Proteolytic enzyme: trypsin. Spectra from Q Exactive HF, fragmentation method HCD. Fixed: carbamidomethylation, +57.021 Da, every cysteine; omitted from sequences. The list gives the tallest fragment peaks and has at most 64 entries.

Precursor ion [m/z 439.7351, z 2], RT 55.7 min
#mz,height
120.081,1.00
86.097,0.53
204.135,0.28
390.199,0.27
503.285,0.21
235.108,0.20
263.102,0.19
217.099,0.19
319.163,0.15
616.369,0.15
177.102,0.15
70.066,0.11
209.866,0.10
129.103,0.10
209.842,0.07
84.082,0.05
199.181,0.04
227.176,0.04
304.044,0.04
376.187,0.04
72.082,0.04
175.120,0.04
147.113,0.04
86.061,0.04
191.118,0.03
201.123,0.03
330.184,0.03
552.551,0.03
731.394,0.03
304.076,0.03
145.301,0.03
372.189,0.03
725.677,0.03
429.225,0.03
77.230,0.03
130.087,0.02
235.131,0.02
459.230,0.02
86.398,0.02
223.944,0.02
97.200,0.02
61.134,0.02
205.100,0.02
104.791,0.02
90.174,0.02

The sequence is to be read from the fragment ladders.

Precursor: m/z 439.7351; charge: 2+; neutral mass: 877.456 Da.

Stepping through the y ions from the C-terminus, beginning from water plus a proton (19.018):
y1 147.113: +128.095 = K
y2 204.135: +57.022 = G
y3 319.163: +115.028 = D
y4 390.199: +71.036 = A
y5 503.285: +113.086 = L/I
y6 616.369: +113.084 = L/I
y7 731.394: +115.025 = D
Mass difference, last y ion to MH+: 147.07 = F

The b ladder begins at 1.007 (a proton) and is read from the N-terminus:
b2 263.102: +262.095 = a gap, perhaps D + F, or M + M
b3 376.187: +113.085 = L/I

The peptide comes out as FDIIADGK, calculated mass 877.455 Da. Caveat: nothing in these steps tells L from I.

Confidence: 99%
Peak annotations: [(84.08, "immonium K-NH3"), (86.10, "immonium L/I"), (120.08, "immonium F"), (129.10, "y1-H2O"), (130.09, "y1-NH3"), (147.11, "y1"), (199.18, "internal-II-CO"), (204.14, "y2"), (227.18, "internal-II"), (235.11, "a2"), (263.10, "b2"), (319.16, "y3"), (372.19, "y4-H2O"), (376.19, "b3"), (390.20, "y4"), (503.29, "y5"), (616.37, "y6"), (731.39, "y7")]